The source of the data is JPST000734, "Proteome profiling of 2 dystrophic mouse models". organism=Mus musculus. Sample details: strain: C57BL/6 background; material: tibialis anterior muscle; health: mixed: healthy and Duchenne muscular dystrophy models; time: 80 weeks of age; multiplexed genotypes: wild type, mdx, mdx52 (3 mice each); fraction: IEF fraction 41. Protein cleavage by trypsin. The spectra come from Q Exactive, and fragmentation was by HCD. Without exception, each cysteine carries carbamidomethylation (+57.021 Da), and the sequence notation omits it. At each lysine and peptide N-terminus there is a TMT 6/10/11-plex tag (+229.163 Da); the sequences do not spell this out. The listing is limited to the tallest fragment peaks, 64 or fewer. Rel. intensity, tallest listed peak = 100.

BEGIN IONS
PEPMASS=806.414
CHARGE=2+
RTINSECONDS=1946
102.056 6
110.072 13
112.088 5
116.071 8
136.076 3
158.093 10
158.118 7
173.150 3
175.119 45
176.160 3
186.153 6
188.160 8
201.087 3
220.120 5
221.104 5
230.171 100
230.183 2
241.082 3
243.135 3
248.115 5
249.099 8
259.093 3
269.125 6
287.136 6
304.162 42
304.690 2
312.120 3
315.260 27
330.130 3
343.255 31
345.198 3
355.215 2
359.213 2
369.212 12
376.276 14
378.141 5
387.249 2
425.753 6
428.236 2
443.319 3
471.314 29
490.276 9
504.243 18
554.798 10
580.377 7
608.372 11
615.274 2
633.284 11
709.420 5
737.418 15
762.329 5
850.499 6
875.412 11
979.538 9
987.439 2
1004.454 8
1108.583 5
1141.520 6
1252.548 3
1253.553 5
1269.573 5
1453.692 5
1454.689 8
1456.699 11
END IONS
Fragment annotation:
- y1, 175.12
- y2, 304.16
- y4, 504.24
- y5, 633.28
- y6, 762.33
- y7, 875.41
- y8, 1004.45
- y9, 1141.52
- y10, 1269.57
- b1, 343.26
- b2, 471.31
- b3, 608.37
- b4, 737.42
- b5, 850.50
- b5(2+), 425.75
- b6, 979.54
- b6(2+), 490.28
- b7, 1108.58
- b7(2+), 554.80
- y1-NH3, 158.09
- y2-NH3, 287.14
- y5-H2O, 615.27
- y10-NH3, 1252.55
- a1, 315.26
- a2, 443.32
- a3, 580.38
- a4, 709.42
- int EA, 201.09
- int EE-H2O, 241.08
- int EL, 243.14
- int EE, 259.09
- int EEA-H2O, 312.12
- int EEA, 330.13
- immonium E, 102.06
- immonium H, 110.07
- immonium R-NH3, 112.09
- cleaved tag, 230.17
Top candidate: IQHELEEAEER [0.50]; alternatively LQHELEEAEER [0.50]
The sequence fits with Ile and with Leu.
Observed mass: 1610.813 Da